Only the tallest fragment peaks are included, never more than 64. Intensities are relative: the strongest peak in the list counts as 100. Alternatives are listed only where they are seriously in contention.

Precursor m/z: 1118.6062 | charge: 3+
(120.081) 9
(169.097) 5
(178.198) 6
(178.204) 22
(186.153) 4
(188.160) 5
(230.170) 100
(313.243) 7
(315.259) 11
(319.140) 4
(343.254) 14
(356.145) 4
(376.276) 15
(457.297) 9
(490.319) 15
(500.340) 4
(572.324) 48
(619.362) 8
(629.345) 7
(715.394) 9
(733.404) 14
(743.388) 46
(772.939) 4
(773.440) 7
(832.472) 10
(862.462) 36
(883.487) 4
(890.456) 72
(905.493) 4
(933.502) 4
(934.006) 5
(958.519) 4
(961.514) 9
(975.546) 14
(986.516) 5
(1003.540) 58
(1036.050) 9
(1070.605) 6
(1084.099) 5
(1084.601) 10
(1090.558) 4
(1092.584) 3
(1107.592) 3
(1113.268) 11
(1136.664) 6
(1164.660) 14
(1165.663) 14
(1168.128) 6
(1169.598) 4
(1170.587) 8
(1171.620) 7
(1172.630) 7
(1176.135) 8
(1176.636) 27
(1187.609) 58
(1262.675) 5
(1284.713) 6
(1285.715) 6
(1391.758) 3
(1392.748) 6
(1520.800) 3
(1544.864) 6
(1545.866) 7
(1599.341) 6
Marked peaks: 376.276 (y1 +K(+229.16)), 490.319 (y2 +N), 619.362 (y3 +E), 733.404 (y4 +N), 832.472 (y5 +V), 961.514 (y6 +E), 1090.558 (y7 +E), 1187.609 (y8 +P), 1544.864 (y9 +K(+229.16)), 772.939 (y9 2+), 933.502 (y12 2+ +GTY), 1176.135 (y17 2+), 343.254 (b1 +(+229.16)-L), 457.297 (b2 +N), 572.324 (b3 +D), 629.345 (b4 +G), 743.388 (b5 +N), 890.456 (b6 +F), 1003.540 (b7 +I), 1171.620 (b9 +PA), 1284.713 (b10 +L), 1084.099 (b16 2+), 715.394 (y4-H2O), 1169.598 (y8-H2O), 1170.587 (y8-NH3), 986.516 (b7-NH3), 315.259 (a1), 862.462 (a6), 975.546 (a7), 169.097 (int(PA)), 319.140 (int(GNF)), 356.145 (int(PEE)), 120.081 (immonium F), 230.170 (intact tag), 773.440 (y9 2+ 13C), 934.006 (y12 2+ 13C), 1084.601 (b16 2+ 13C), 1172.630 (b9 13C), 1285.715 (b10 13C), 1545.866 (y9 13C)
Possible peptides:
  (+229.16)-LNDGNFIPALGFGTYK(+229.16)PEEVNENK(+229.16) | 99%
Molecular formula: C144[13C]12H240N33[15N]3O45; Precursor mass error: +1.7 ppm; Bonds covered: 19 of 23; Protein: Aldo-keto reductase family 1, member C19 (Akr1c19, G3X9Y6); Location: 10-33

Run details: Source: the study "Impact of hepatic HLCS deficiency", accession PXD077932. Sample origin: Mus musculus. Recorded for this sample: run type: fraction series; material: liver; genotype: Hlcs floxed; time: 24 h fasted; tmt mix: eGFP-injected control and iCre-injected Hlcs liver knockout; fraction: 11. Protease used: trypsin. Measured on Orbitrap Fusion Lumos (HCD).